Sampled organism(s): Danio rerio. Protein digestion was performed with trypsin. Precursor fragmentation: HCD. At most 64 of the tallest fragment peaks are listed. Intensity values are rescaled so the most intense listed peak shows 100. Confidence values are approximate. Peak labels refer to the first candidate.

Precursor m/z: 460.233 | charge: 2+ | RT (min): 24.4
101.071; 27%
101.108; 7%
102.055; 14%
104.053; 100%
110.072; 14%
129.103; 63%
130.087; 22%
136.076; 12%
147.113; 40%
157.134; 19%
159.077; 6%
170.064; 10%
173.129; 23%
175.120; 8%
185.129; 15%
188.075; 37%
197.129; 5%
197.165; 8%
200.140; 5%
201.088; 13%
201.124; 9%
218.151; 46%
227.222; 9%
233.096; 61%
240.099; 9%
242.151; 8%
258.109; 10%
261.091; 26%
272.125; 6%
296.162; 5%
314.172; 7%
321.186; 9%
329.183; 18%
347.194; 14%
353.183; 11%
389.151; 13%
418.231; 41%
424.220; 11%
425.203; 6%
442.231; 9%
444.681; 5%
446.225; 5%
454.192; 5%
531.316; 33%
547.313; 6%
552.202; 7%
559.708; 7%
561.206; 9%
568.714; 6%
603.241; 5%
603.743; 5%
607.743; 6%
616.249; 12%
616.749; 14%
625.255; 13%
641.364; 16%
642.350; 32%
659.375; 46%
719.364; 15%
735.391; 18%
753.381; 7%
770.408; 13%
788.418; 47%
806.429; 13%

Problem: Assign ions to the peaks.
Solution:
147.113  y1
218.151  y2
347.194  y3
418.231  y4
531.316  y5
659.375  y6
788.418  y7
261.091  b2
389.151  b3
129.103  y1-H2O
130.087  y1-NH3
200.140  y2-H2O
201.124  y2-NH3
329.183  y3-H2O
641.364  y6-H2O
642.350  y6-NH3
321.186  y6-H2O++
770.408  y7-H2O
233.096  a2
157.134  internal LA-CO
185.129  internal LA
201.088  internal AE
240.099  internal EQ-H2O
242.151  internal QL
258.109  internal EQ
272.125  internal AEA
296.162  internal LAE-H2O
314.172  internal LAE
442.231  internal EQLA
101.071  immonium Q
101.108  immonium K
102.055  immonium E
104.053  immonium M

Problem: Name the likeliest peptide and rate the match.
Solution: MEQLAEAK
Conf.: very high

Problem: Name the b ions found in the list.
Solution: b2 and b3.

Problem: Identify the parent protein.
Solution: Flotillin-2a (flot2a, Q98TZ8), residues 297 to 304.

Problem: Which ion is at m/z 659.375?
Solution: m/z 659.375 is labelled y6, which refers to the last 6 residues (QLAEAK), charge 1+.